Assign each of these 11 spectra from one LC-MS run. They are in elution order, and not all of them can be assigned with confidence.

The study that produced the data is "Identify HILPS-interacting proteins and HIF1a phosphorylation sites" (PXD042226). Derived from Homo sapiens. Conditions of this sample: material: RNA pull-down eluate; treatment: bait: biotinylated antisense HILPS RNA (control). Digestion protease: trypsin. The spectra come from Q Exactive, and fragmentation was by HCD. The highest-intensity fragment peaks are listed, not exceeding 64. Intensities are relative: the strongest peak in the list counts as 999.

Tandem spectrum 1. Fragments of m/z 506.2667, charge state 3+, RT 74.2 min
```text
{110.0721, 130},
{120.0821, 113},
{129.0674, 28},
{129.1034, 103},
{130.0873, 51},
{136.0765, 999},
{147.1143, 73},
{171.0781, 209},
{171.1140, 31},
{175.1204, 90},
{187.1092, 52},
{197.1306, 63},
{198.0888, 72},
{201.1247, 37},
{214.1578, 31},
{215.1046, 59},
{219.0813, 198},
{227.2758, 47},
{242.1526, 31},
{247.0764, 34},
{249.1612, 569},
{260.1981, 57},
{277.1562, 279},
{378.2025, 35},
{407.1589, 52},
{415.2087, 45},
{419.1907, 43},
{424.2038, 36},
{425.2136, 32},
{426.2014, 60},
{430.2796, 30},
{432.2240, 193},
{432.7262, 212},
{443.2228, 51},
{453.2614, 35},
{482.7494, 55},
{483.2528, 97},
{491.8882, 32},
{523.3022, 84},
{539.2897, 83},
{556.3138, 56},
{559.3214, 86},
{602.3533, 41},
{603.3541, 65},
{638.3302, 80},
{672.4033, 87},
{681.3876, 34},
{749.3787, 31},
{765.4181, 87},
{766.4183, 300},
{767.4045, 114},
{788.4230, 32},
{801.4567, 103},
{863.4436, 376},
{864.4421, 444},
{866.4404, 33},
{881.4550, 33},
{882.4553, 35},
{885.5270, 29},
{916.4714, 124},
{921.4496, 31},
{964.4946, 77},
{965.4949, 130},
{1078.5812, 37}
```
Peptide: YLYLTPQDYK(+57.02)R, 70%
Fragment ions: 136.08 imm Y; 175.12 y1; 249.16 a2; 277.16 b2; 378.20 internal-YLT; 407.16 internal-QDY; 432.22 y6++; 432.73 y6++ isotope; 482.75 y7++; 523.30 y3; 539.29 y8++; 638.33 y4; 863.44 y6; 964.49 y7

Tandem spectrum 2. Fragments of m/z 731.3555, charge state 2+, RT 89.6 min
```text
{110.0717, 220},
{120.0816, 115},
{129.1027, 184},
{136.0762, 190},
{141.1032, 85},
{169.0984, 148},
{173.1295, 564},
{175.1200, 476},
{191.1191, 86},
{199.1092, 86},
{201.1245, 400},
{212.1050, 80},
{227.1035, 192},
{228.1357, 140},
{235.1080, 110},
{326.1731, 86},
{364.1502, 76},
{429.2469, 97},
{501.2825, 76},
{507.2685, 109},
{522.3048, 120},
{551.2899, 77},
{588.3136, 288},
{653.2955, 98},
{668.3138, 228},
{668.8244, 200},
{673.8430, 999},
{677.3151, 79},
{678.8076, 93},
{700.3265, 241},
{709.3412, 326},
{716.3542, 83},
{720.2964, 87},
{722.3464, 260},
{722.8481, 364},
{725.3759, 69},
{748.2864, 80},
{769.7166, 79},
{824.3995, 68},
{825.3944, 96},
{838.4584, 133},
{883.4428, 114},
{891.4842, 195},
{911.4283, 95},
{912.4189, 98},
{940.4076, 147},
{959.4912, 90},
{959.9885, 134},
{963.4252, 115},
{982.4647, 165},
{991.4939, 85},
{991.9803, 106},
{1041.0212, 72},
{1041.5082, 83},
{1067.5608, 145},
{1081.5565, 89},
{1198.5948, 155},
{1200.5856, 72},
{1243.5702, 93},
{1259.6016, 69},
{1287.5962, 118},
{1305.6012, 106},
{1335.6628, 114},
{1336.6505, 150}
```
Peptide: no peptide assigned

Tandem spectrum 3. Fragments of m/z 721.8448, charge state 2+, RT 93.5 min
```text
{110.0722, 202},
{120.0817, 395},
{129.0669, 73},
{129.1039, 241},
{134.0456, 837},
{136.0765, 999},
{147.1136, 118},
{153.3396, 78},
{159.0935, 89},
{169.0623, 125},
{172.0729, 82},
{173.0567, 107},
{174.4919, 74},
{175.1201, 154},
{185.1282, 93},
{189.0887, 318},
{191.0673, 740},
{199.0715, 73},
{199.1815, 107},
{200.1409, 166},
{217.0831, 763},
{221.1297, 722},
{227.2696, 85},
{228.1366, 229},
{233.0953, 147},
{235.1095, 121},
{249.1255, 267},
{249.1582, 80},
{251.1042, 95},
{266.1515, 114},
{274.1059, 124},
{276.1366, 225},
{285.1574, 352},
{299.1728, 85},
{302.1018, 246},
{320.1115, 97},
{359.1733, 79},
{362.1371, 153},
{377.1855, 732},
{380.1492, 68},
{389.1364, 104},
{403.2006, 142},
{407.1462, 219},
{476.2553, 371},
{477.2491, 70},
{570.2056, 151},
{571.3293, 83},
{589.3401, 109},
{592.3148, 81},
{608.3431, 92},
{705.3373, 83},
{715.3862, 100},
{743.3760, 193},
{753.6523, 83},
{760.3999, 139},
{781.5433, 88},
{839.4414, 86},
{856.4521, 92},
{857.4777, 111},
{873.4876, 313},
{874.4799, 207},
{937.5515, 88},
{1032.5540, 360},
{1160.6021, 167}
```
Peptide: TFQVLGNLYSEGD, 99%
Fragment ions: 120.08 imm F; 134.05 y1; 136.08 imm Y; 172.07 internal-GN; 173.06 y2-H2O; 189.09 internal-SE-CO; 191.07 y2; 199.07 internal-SE-H2O; 200.14 internal-QV-CO; 217.08 internal-SE; 221.13 a2; 228.14 internal-QV; 233.10 internal-YS-H2O; 249.13 b2; 251.10 internal-YS; 274.11 internal-SEG; 276.14 internal-FQ; 285.16 internal-LGN; 302.10 y3-H2O; 320.11 y3; 359.17 b3-H2O; 362.14 internal-YSE-H2O; 377.19 b3; 380.15 internal-YSE; 389.14 y4-H2O; 407.15 y4; 476.26 b4; 570.21 y5; 571.33 b5-H2O; 589.34 b5; 743.38 b7-NH3; 760.40 b7; 856.45 b8-NH3; 873.49 b8

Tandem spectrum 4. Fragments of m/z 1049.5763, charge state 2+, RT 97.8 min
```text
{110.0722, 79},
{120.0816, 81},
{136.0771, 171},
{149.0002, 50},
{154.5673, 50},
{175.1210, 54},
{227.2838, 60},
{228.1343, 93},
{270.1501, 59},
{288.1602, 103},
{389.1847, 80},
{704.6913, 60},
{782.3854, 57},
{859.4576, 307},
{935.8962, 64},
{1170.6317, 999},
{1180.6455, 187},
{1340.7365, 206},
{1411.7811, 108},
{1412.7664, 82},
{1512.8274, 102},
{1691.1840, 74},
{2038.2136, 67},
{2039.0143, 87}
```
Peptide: SSIVAQTAGIPTLPWSGSGLR, 90%
Fragment ions: 175.12 y1; 270.15 b3-H2O; 288.16 b3; 859.46 y8; 1170.63 y11; 1340.74 y13; 1411.78 y14; 1512.83 y15

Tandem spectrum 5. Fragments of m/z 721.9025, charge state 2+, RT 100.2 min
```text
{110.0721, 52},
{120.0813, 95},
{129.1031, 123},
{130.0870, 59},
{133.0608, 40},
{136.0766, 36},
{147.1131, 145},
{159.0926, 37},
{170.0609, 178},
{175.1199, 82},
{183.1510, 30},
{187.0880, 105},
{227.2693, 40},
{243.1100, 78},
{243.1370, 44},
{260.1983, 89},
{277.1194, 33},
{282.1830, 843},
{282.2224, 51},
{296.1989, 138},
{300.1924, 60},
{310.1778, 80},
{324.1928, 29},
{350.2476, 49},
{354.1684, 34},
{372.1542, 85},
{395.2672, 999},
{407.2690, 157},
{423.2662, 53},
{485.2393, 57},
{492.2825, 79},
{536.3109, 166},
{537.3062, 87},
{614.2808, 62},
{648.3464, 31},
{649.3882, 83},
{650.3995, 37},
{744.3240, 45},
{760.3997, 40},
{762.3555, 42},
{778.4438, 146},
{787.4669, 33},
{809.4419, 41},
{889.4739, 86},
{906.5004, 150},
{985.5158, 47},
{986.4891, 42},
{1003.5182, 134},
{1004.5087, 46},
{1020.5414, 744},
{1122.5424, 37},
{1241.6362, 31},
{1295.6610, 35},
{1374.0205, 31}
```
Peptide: VD(-18.01)LLNQEIEFLK, 85%
Fragment ions: 120.08 imm F; 129.10 y1-H2O; 130.09 y1-NH3; 147.11 y1; 243.11 internal-NQ; 243.14 internal-EI; 260.20 y2; 277.12 internal-EF; 282.18 a3; 310.18 b3; 324.19 internal-D(-18.01)LL; 372.15 internal-NQE; 395.27 a4; 407.27 y3; 423.27 b4; 485.24 internal-LNQE; 536.31 y4; 537.31 b5; 648.35 b6-NH3; 649.39 y5; 778.44 y6; 889.47 b8-H2O; 906.50 y7; 1003.52 y8-NH3; 1020.54 y8

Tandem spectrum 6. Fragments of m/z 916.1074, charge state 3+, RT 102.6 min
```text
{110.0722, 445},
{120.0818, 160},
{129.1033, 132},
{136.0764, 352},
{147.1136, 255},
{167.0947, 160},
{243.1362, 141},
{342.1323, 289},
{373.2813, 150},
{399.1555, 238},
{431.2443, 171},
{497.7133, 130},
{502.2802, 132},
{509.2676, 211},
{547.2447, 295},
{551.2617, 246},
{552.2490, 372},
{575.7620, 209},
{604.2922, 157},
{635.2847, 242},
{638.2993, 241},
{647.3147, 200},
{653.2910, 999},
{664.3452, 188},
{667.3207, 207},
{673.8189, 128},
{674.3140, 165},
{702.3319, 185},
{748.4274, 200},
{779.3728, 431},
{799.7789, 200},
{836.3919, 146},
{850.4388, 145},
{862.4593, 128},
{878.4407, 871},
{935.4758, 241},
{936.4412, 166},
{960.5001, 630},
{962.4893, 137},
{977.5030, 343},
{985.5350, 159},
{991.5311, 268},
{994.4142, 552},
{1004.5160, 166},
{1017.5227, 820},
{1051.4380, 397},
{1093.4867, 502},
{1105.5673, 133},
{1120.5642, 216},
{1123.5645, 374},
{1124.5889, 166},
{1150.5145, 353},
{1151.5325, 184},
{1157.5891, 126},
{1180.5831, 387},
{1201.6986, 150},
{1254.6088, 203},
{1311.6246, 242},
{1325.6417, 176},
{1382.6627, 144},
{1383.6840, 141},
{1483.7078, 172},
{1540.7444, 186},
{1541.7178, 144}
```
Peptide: HGEEVTPEDVLSAAMYPD(+57.02)VFAHFK, 65%
Fragment ions: 110.07 imm H; 120.08 imm F; 129.10 y1-H2O; 136.08 imm Y; 147.11 y1; 167.09 a2; 342.13 internal-PED; 431.24 y3; 497.71 b9++; 502.28 y4; 509.27 y8++; 547.24 b10++; 552.25 b5; 635.28 b6-H2O; 638.30 b12-H2O++; 647.31 y10-H2O++; 653.29 b6; 673.82 b13-H2O++; 748.43 y6; 994.41 b9; 1017.52 y8; 1093.49 b10; 1180.58 y9; 1311.62 y10; 1382.66 y11; 1540.74 y13

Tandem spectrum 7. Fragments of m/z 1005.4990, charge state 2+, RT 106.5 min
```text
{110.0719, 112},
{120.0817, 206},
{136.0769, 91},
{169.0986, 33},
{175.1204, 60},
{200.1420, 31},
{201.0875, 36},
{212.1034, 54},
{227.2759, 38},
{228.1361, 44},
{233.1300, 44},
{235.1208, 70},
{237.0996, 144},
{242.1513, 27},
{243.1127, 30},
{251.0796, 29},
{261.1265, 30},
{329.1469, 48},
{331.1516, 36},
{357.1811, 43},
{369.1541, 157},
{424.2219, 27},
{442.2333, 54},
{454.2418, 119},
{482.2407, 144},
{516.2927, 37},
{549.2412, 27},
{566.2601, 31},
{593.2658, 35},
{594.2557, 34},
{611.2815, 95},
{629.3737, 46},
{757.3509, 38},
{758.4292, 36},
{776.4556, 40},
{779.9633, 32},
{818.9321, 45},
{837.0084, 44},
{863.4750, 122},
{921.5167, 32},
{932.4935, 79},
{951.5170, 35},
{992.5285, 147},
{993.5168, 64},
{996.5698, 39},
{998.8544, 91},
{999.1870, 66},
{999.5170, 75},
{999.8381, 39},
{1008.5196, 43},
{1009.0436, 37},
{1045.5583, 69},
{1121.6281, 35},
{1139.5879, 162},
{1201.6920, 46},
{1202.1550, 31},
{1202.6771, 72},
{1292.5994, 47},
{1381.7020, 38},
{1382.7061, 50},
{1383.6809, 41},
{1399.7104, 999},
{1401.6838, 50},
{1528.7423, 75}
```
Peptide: TH(+15.99)NLEPYFESFINNLR, 75%
Fragment ions: 110.07 imm H; 120.08 imm F; 136.08 imm Y; 175.12 y1; 200.14 internal-NL-CO; 228.14 internal-NL; 233.13 internal-PY-CO; 237.10 b2-H2O; 261.13 internal-PY; 357.18 internal-NLE; 369.15 b3; 454.24 a4; 482.24 b4; 516.29 y4; 593.27 b5-H2O; 594.26 b5-NH3; 611.28 b5; 629.37 y5; 776.46 y6; 863.48 y7; 992.53 y8; 1139.59 y9; 1381.70 y11-H2O; 1382.71 y11-NH3; 1399.71 y11; 1528.74 y12

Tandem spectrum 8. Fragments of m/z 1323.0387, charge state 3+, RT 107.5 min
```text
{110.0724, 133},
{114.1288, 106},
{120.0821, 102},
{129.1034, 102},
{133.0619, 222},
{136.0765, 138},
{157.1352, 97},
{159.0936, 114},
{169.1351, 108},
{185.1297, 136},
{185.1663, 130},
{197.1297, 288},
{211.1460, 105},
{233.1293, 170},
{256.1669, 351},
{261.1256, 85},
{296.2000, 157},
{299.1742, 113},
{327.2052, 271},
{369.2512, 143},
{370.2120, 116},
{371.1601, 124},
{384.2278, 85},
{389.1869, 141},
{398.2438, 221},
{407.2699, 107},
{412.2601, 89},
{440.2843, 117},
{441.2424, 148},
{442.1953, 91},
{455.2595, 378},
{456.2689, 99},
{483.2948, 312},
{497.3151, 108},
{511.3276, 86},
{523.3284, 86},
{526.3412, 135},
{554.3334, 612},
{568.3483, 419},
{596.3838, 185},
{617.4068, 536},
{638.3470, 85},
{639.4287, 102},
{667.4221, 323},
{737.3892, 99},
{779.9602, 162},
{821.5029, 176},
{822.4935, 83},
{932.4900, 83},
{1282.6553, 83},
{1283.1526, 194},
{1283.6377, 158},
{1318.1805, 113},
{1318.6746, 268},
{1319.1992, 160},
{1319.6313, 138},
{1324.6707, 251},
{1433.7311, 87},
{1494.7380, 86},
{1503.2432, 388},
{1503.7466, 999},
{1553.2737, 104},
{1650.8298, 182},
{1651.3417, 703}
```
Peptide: AIAIAAGVPVVPGTDAPITSLH(+15.99)EAHEFSNTYGFPIIFK, 15%; else AIAIAAGVPVVPGTDAPITSLHEAH(+15.99)EFSNTYGFPIIFK, 15%; else AIAIAAGVPVVPGTDAP(+15.99)ITSLHEAHEFSNTYGFPIIFK, 5%
Fragment ions under the best match: 110.07 imm H; 120.08 imm F; 129.10 y1-H2O; 136.08 imm Y; 157.14 a2; 185.13 b2; 256.17 b3; 296.20 internal-VPV; 299.17 internal-AAGV; 327.21 internal-AIAA; 369.25 b4; 371.16 internal-PGTD; 407.27 y3; 440.28 b5; 442.20 internal-PGTDA; 511.33 b6; 568.35 b7; 617.41 y5; 667.42 b8; 821.50 y7; 1282.66 y22++; 1283.15 y22++ isotope; 1318.18 y23++; 1318.67 y23++ isotope; 1433.73 y12; 1494.74 y27-NH3++; 1503.24 y27++; 1503.75 y27++ isotope; 1650.83 y30++

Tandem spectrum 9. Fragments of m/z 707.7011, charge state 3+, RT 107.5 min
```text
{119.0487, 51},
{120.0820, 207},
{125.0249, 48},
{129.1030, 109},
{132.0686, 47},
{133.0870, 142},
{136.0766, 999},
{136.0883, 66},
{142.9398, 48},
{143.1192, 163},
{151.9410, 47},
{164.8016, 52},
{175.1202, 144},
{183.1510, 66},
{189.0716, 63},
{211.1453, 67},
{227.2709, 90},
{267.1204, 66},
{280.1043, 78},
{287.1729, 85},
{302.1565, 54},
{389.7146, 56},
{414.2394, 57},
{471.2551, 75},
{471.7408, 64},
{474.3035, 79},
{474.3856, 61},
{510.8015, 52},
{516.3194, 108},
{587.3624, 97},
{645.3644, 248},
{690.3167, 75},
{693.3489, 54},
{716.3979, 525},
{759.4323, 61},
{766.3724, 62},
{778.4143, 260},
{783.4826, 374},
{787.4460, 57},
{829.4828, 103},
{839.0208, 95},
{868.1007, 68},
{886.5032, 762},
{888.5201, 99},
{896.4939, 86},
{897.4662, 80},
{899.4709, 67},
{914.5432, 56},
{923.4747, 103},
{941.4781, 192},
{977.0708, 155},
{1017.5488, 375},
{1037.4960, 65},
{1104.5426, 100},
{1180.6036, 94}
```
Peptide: TK(+57.02)YSLQYYMGLAEELVR, 55%; else (+57.02)-TKYSLQYYMGLAEELVR, 15%
Fragment ions under the best match: 136.08 imm Y; 175.12 y1; 189.07 internal-MG; 287.17 b2; 302.16 internal-MGL; 389.71 b6++; 516.32 y4; 645.36 y5; 716.40 y6; 778.41 b6; 829.48 y7; 886.50 y8; 923.47 b7-H2O; 941.48 b7; 1017.55 y9; 1104.54 b8; 1180.60 y10

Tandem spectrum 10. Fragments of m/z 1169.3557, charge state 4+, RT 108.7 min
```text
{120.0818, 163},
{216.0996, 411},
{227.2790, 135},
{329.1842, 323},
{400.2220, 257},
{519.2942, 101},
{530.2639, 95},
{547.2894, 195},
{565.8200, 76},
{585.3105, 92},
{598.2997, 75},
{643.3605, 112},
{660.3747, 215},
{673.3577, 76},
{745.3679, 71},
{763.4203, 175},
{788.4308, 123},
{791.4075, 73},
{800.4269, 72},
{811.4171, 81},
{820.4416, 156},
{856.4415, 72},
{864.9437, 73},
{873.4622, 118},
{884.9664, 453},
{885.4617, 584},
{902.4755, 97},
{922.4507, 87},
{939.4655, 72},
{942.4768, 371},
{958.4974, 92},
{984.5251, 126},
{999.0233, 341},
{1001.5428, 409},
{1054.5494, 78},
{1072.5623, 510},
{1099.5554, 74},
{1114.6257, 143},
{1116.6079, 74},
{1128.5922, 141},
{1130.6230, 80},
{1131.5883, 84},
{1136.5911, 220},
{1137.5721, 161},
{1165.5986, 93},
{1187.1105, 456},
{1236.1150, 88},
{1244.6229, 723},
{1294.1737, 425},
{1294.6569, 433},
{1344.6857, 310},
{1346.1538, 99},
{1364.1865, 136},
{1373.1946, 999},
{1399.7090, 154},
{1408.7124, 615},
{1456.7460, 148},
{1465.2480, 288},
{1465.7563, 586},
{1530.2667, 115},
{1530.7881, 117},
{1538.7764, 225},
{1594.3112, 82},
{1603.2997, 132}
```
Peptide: TNIAFLQNVLNNQQFLAGTVDTQFIDENPE(+57.02)LFQLRPAQNR, 65%
Fragment ions: 120.08 imm F; 216.10 b2; 329.18 b3; 400.22 b4; 519.29 a5; 530.26 b5-NH3; 547.29 b5; 585.31 y5; 643.36 b6-NH3; 660.37 b6; 763.42 y12++; 788.43 b7; 820.44 y13++; 884.97 y14++; 885.46 b8-NH3; 902.48 b8; 939.47 y24+++; 942.48 y15++; 984.53 b9-NH3; 999.02 y16++; 1001.54 b9; 1072.56 y17++; 1114.63 b10; 1136.59 y18++; 1187.11 y19++; 1236.12 y20-NH3++; 1244.62 y20++; 1294.17 y21++; 1344.69 y22++; 1364.19 y23-H2O++; 1373.19 y23++; 1399.71 y24-H2O++; 1408.71 y24++; 1456.75 y25-NH3++; 1465.25 y25++; 1465.76 y25++ isotope; 1530.27 y26-NH3++; 1538.78 y26++; 1594.31 y27-NH3++

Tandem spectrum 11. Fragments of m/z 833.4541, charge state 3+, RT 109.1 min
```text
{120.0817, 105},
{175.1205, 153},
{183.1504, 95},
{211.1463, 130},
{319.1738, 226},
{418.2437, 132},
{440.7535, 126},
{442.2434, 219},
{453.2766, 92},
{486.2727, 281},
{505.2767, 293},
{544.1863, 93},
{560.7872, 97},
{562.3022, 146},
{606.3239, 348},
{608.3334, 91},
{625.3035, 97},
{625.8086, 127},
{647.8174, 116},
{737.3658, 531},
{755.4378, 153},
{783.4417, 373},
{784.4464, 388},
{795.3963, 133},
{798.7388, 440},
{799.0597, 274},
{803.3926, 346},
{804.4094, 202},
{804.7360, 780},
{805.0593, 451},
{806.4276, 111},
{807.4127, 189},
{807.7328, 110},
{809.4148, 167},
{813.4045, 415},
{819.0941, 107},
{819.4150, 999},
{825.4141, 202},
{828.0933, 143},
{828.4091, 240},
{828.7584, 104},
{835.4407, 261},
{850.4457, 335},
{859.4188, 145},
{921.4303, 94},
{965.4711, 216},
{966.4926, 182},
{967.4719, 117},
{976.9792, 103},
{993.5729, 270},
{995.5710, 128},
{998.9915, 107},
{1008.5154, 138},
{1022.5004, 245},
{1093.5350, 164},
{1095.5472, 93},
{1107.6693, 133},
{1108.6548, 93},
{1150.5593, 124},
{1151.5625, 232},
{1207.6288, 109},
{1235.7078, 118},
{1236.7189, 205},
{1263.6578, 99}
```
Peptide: TLRDPSLPLLELQD(+57.02)IMTSVSGR, 75%
Fragment ions: 175.12 y1; 319.17 y3; 418.24 y4; 440.75 b8++; 453.28 internal-PLLE; 486.27 b4; 505.28 y5; 606.32 y6; 737.37 y7; 783.44 b7; 850.45 y8; 993.57 b9; 1022.50 y9; 1150.56 y10; 1235.71 b11